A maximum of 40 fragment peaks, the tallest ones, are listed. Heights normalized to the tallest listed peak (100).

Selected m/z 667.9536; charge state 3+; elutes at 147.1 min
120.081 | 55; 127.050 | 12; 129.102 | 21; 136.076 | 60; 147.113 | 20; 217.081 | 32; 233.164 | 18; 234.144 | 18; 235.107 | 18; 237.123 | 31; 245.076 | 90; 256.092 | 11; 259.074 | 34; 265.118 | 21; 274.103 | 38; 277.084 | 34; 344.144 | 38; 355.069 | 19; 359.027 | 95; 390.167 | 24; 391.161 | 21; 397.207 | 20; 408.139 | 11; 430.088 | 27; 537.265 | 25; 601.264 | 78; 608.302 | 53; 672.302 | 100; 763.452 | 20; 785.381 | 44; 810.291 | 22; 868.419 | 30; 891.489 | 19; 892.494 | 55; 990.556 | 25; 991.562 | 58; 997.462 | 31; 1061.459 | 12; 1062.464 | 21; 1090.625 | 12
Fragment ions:
y1 +K 147.113
y2 +S 234.144
y3 +Y 397.207
y6 +SGM 672.302
y7 +I 785.381
y9 +EM[Oxidation] 1061.459
b3 +GDT 274.103
y1-H2O 129.102
y8-CH4SO 868.419
y9-CH4SO 997.462
b3-H2O 256.092
b7-H2O 810.291
internal-IEM[Oxidation] 390.167
internal-YED 408.139
imm. F 120.081
imm. Y 136.076
Peptide candidates:
- GDTYEDFIEM[Oxidation]ISGMYSK - 90%
Modified residues: oxidation on M10
Molecular formula: C87H128N18O32S2
Calculated monoisotopic mass: 2000.8383 Da
Mass error: +0.3 ppm
Bond coverage: 7 of 16
Order taken from the database: G1-T3, Y4-I8, E9-M10, S12-M14

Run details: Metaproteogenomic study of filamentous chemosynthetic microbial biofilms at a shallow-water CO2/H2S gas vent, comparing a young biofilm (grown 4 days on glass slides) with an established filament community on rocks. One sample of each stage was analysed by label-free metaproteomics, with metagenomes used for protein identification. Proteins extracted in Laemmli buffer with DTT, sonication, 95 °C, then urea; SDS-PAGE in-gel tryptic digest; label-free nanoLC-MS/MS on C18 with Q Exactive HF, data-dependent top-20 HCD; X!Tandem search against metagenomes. Conditions of this sample: organism: microbial mat metagenome (Epsilon- and Gammaproteobacteria); material: filamentous microbial biofilm; setting: shallow-water marine gas vent, about 3 m depth; extract: total protein, Laemmli buffer and urea, in-gel trypsin digest; method: label-free nanoLC-MS/MS, C18, Q Exactive HF, data-dependent acquisition. Proteolysis: trypsin.